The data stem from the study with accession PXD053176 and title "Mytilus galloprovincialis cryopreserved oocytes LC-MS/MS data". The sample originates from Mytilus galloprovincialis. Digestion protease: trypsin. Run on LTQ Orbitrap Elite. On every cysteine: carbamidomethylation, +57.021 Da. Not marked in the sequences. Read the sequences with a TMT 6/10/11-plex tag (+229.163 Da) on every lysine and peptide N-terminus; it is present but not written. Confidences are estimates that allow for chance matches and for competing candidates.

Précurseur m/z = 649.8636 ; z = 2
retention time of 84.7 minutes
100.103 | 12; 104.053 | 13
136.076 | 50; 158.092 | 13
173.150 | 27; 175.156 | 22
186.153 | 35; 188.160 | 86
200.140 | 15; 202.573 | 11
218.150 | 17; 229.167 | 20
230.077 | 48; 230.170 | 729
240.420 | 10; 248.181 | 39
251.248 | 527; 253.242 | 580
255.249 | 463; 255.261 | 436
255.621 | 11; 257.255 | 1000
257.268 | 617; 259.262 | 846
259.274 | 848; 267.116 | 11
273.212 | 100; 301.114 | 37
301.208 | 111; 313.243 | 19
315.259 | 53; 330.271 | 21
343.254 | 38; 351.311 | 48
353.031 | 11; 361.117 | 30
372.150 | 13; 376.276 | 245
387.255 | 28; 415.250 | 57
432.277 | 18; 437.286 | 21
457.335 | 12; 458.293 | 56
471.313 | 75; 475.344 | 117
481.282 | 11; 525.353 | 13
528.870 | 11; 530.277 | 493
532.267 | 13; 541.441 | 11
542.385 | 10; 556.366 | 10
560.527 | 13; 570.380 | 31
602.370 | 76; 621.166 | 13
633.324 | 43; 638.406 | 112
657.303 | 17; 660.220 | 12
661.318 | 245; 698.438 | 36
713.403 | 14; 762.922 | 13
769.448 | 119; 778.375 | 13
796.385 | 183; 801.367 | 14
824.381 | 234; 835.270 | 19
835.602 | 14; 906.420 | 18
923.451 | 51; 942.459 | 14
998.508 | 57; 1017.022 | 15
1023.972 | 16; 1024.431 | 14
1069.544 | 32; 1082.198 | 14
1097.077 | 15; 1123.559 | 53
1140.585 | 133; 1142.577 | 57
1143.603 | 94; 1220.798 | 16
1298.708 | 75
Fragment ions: 376.276 = y1 +K, 475.344 = y2 +V, 638.406 = y3 +Y, 769.448 = y4 +M, 301.208 = b1 +A, 415.250 = b2 +N, 530.277 = b3 +D, 661.318 = b4 +M, 824.381 = b5 +Y, 923.451 = b6 +V, 457.335 = y2-H2O, 906.420 = b6-NH3, 273.212 = a1, 387.255 = a2, 633.324 = a4, 796.385 = a5, 361.117 = internal NDM, 104.053 = imm(M), 136.076 = imm(Y), 230.170 = cleaved tag
Peptide candidates:
#1 ANDMYVK | 99%
Modified residues: only the fixed ones; Chemical formula: C52[13C]8H97N11[15N]2O16S; Calculated monoisotopic mass: 1297.7106 Da; Precursor mass error: +1.6 ppm; Explained intensity: 30%; Backbone bonds with an ion: 6 of 6; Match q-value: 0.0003; Source protein: VWFD domain-containing protein (MGAL_10B075027, A0A8B6DL53); Protein's organism: Mytilus galloprovincialis; Observed mass: 1297.713 Da